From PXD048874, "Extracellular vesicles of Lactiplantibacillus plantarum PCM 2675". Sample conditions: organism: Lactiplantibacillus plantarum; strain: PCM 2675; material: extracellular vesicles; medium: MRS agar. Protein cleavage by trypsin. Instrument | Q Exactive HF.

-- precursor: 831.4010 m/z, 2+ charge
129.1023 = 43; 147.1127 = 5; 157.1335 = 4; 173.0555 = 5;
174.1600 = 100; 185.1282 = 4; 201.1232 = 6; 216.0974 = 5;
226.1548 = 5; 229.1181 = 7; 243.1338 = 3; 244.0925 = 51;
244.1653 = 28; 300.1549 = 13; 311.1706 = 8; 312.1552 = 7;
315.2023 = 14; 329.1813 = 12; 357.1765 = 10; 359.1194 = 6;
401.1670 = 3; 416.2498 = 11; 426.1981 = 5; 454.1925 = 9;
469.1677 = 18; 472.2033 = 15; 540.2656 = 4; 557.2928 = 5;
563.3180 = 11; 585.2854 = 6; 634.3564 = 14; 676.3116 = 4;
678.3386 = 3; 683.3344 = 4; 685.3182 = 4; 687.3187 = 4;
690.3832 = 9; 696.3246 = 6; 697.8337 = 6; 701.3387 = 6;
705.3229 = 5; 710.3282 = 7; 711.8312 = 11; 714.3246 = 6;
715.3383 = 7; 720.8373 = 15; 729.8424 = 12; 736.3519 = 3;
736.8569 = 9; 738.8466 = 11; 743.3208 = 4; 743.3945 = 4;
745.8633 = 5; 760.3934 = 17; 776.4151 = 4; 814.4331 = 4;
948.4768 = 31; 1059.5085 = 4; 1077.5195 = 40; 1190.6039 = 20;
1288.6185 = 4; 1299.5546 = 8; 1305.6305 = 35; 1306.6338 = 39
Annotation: 244.0925 [b3] | 129.1023 [y1-H2O] | 1077.5195 [y10] | 1306.6338 [y12 M+1] | 1305.6305 [y12] | 948.4768 [y9] | 244.1653 [y2] | 1190.6039 [y11] | 472.2033 [b5] | 634.3564 [y6] | 315.2023 [y3] | 300.1549 [internal DAL] | 329.1813 [a4] | 416.2498 [y4] | 563.3180 [y5] | 357.1765 [b4] | 454.1925 [b5-H2O] | 229.1181 [internal LD] | 714.3246 [b7] | 585.2854 [b6] | 696.3246 [b7-H2O] | 201.1232 [internal LD-CO] | 216.0974 [a3] | 147.1127 [y1] | 173.0555 [b2] | 226.1548 [y2-H2O] | 557.2928 [a6] | 157.1335 [internal AL-CO] | 1059.5085 [y10-H2O] | 185.1282 [internal AL] | 243.1338 [internal LE]
Assignment: GDALDLEDAQAFTAPK
Est. probability: 0.99
Next best: none
Calculated monoisotopic mass: 1660.7944 Da
Explained intensity: 59%
Order taken from the database: G1-D2, D8-Q10